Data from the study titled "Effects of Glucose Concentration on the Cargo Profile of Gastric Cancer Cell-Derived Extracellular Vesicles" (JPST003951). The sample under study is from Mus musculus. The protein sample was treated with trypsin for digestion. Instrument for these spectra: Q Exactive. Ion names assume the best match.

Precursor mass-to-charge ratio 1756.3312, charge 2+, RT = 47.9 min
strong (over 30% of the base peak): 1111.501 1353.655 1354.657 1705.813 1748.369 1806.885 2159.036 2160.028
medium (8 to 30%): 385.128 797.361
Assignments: y9 at 1111.501, y15 at 1705.813, y19 at 2159.036, b3 +SHC[+57.0215] at 385.128, b7 at 797.361, b12 at 1353.655, b16 at 1806.885, b12 13C at 1354.657
Likeliest peptide: SHC[+57.0215]IAEVEKDAIPENLPPLTADFAEDKDVC[+57.0215]K
Probability correct: 60%
Next best: anything else (40%)
Observed mass: 3510.648 Da